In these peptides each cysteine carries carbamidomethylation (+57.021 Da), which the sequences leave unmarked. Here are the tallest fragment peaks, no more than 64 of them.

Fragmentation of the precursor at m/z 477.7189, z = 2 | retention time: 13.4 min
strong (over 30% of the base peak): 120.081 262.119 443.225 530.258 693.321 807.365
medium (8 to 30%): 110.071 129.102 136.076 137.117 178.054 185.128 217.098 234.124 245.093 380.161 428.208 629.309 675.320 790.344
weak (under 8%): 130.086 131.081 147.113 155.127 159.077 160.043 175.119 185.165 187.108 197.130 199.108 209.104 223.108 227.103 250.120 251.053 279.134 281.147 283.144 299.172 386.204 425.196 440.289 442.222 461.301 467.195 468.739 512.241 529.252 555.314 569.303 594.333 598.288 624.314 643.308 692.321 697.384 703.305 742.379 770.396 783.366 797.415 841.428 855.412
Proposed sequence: FNYSGSGGR[+10.0083]
Assignment confidence: 99%
Elemental formula: C34[13C]6H57N9[15N]4O14; Monoisotopic mass: 953.4231 Da; Precursor mass error: +0.2 ppm; Intensity explained: 61%; Bonds covered: 7 of 8; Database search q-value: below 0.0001; Protein's organism: Homo sapiens; Neutral mass: 953.423 Da; Residues whose order the peaks leave open: none
Annotation: 185.13 y1, 299.17 y3, 386.20 y4, 443.23 y5, 530.26 y6, 693.32 y7, 807.37 y8, 262.12 b2, 790.34 y8-NH3, 245.09 b2-NH3, 234.12 a2, 120.08 F immonium, 136.08 Y immonium

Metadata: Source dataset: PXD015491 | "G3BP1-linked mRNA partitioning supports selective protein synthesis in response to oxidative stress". Sample: Homo sapiens. Experimental condition: strain: PC-3; material: cells; extract: streptavidin pull-down of APEX-biotinylated proteins; silac mix: light empty-vector APEX control and heavy APEX-G3BP1. Proteins were cut into peptides with trypsin. MS instrument: Orbitrap Fusion Lumos | fragmentation: HCD.